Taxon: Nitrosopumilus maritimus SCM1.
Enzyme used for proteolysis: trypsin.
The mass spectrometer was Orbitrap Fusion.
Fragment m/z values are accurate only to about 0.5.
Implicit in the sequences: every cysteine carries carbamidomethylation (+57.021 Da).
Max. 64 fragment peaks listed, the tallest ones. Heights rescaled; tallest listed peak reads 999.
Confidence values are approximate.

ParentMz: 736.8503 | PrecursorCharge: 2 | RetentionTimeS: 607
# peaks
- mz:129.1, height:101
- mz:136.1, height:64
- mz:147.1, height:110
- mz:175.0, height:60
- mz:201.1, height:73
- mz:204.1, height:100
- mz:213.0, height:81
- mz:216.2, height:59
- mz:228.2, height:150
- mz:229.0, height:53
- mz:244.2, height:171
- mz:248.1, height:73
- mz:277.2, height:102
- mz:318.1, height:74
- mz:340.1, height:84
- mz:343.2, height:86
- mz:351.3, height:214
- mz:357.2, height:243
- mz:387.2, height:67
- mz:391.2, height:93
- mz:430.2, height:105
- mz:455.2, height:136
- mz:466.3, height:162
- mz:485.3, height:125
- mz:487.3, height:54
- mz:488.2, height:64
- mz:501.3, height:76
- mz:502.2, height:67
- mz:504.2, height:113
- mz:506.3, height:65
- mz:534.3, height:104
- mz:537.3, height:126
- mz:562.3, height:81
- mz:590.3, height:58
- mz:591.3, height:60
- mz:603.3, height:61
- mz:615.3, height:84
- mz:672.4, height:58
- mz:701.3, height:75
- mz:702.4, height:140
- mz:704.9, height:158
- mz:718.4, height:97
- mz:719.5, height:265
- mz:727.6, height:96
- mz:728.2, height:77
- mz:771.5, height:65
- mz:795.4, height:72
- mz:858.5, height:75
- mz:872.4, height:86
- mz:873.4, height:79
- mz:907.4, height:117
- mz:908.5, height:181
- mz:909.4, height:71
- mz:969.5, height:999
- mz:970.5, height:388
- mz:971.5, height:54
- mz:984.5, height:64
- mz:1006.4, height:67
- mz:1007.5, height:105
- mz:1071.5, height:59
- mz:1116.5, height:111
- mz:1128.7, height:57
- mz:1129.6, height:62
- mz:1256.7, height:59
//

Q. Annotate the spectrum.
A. 147.1 = y1; 244.2 = y2; 455.2 = y4; 615.3 = y5; 702.4 = y6; 872.4 = y8; 969.5 = y9; 485.3 = y9++; 1116.5 = y10; 228.2 = b2; 357.2 = b3; 504.2 = b4; 771.5 = b7; 858.5 = b8; 129.1 = y1-H2O; 340.1 = b3-NH3; 487.3 = b4-NH3; 970.5 = y9 iso1

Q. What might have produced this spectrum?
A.
  LNEM(+15.99)PGLSCPNPK: very high

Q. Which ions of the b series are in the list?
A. b2, b3, b4, b7 and b8.

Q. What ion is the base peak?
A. The ion observed at m/z 969.5 is y9. It represents the last 9 residues (PGLSCPNPK), charge 1+.

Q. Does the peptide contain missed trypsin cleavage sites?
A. No.

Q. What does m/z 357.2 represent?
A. The peak at m/z 357.2 is b3: the first 3 residues (LNE), charge 1+.